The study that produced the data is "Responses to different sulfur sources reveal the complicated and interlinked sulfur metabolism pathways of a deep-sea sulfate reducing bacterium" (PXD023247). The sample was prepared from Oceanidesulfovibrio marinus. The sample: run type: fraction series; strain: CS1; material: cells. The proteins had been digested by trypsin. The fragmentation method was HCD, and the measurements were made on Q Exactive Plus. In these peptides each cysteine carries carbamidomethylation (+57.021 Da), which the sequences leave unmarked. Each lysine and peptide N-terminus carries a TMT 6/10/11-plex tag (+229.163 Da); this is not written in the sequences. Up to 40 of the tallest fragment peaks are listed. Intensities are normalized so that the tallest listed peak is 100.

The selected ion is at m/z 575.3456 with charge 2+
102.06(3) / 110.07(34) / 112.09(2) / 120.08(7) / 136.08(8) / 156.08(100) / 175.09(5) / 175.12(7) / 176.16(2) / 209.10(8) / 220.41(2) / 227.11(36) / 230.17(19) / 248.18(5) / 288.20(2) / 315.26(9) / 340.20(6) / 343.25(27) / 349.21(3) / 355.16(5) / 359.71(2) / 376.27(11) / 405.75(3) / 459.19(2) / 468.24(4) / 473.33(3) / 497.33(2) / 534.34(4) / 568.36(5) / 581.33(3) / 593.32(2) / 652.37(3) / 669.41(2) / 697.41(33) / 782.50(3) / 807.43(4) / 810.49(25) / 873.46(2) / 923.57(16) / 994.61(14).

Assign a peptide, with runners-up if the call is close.
LPGAEILAH
Conf.: secure

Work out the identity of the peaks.
immonium E	102.06
immonium H	110.07
y1+	156.08
y2-H2O+	209.10
y2+	227.11
whole tag	230.17
a1+	315.26
y3+	340.20
b1+	343.25
internal-PGAE	355.16
internal-PGAEI	468.24
b3+	497.33
b4+	568.36
internal-PGAEIL	581.33
a5+	669.41
b5+	697.41
y8+	807.43
b6+	810.49
b7+	923.57
b8+	994.61

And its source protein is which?
Molybdopterin molybdenumtransferase (E8L03_06910, A0ABX6NDJ7), residues 280 to 288; it is shared, with other genes numbering 1.

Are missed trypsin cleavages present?
Missed sites: 0.